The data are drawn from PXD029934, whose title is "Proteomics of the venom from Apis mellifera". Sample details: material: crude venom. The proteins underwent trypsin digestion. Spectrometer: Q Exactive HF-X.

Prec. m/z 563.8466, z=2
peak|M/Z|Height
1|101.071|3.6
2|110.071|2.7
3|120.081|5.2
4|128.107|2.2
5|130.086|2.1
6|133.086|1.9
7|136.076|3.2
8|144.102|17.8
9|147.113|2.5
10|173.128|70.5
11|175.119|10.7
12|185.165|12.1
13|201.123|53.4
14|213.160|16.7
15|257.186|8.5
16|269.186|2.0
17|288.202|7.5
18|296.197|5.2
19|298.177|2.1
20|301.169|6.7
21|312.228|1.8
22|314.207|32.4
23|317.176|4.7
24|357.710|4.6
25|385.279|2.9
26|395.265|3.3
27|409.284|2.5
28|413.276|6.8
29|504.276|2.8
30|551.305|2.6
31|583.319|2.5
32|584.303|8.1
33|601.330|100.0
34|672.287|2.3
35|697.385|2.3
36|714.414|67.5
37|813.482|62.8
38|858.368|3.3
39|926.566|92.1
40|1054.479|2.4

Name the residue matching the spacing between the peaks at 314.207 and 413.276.
Peak-to-peak difference 99.069; matches valine (V), residue mass 99.068.

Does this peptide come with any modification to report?
No.

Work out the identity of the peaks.
601.330 = y5+ | 926.566 = y8+ | 173.128 = a2+ | 714.414 = y6+ | 813.482 = y7+ | 201.123 = b2+ | 314.207 = b3+ | 213.160 = int(VL) | 185.165 = int(VL-CO) | 175.119 = y1+ | 584.303 = y5-NH3+ | 413.276 = b4+ | 301.169 = y5++ | 296.197 = b3-H2O+ | 357.710 = y6++ | 395.265 = b4-H2O+ | 385.279 = a4+ | 504.276 = y4+ | 583.319 = y5-H2O+ | 697.385 = y6-NH3+ | 298.177 = int(LPS) | 312.228 = int(VLV)

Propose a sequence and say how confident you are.
1. TVLVLPSIER: 98%

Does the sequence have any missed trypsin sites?
Missed sites: 0.